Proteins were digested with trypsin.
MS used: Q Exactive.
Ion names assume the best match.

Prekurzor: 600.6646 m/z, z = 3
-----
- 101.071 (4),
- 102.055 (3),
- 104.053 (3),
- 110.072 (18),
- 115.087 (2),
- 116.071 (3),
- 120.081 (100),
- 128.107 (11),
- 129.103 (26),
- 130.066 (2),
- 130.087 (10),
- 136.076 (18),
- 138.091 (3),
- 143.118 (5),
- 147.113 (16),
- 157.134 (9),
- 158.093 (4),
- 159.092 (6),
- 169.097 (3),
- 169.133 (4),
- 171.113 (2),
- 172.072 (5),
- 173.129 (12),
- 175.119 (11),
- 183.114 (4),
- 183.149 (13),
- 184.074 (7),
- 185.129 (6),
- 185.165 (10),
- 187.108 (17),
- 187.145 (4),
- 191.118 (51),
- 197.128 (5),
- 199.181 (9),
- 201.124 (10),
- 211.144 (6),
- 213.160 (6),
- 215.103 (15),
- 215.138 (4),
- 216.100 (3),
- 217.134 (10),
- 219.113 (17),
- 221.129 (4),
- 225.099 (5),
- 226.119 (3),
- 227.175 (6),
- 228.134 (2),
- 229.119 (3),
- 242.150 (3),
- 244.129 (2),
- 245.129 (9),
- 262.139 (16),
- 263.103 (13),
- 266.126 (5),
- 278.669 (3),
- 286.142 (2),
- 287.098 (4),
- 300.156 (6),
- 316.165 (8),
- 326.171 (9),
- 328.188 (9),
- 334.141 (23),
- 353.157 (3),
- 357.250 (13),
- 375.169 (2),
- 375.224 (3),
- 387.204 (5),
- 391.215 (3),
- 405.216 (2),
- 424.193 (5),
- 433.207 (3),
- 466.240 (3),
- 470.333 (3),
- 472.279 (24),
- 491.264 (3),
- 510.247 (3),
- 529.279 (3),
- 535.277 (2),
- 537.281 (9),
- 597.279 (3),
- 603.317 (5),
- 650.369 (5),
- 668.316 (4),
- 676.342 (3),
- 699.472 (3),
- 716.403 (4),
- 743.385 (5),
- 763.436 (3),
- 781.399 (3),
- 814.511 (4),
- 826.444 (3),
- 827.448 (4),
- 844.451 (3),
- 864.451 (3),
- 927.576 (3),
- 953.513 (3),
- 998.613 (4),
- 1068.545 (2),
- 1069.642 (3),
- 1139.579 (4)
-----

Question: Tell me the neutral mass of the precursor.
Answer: Applying (m/z − 1.00728) × 3 yields 1798.972 Da.

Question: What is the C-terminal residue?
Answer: K, lysine.

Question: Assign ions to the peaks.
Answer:
y1	147.11
y3	357.25
y4	470.33
y6	699.47
y7	814.51
y8	927.58
y9	998.61
y10	1069.64
b2	201.12
b16^2	827.45
y1-H2O	129.10
y1-NH3	130.09
b2-H2O	183.11
a2	173.13
int. NGD	287.10
int. ALD	300.16
int. PFA	316.17
int. PFAA	387.20
Imm-F	120.08

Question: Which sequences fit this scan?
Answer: {"VTNGDPFAALDTKLPLK": 0.90}

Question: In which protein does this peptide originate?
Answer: non-specific serine/threonine protein kinase (stk-38, Q7SBC1), residues 407 to 423.

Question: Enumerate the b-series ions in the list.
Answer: b2 and b16.

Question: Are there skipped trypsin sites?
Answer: Number missed: 1, directly after K13.